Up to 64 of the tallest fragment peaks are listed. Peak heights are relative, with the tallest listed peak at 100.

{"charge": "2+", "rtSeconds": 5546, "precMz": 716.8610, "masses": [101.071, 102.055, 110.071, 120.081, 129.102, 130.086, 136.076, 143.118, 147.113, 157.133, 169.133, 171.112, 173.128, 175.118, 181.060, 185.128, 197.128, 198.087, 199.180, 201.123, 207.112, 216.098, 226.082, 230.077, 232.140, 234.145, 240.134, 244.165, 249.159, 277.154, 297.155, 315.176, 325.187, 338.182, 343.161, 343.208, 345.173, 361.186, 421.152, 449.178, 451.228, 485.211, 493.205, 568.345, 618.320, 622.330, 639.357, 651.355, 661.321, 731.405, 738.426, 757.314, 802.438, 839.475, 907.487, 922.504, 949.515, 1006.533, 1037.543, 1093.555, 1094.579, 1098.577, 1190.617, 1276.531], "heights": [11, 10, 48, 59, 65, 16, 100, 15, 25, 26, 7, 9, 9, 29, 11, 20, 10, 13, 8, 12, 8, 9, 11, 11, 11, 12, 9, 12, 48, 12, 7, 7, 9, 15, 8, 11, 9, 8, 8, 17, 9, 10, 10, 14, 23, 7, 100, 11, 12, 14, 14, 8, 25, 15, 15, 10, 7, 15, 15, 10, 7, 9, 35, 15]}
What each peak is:
120.081  imm F
1190.617  y_12
175.118  y_1
802.438  y_8
618.320  y_6
1006.533  y_10
731.405  y_7
101.071  a_1
232.140  y_2
226.082  b_2-NH3
1093.555  y_11
102.055  imm E
361.186  y_3
949.515  y_9
Matches:
1. QNPSGFALGSIEGR: 99%
Elemental formula: C61H97N19O21; Theoretical neutral mass: 1431.7106 Da; Share of listed intensity explained: 23%; Cleavages seen: 10 of 13; Source protein: mRNA export protein rae1-related (G4VQN0); Protein positions: 225-238; Taxon: Schistosoma mansoni; Stretches of unproven order: Q1-N2, G9-I11

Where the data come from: Organism: Schistosoma mansoni. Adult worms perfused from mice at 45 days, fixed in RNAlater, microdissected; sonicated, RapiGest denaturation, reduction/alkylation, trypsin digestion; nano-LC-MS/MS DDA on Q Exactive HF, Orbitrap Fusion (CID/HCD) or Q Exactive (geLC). Recorded for this sample: material: male posterior third (back end); time: adult, 45 days after mouse infection; sex: male. Proteins were proteolysed with trypsin.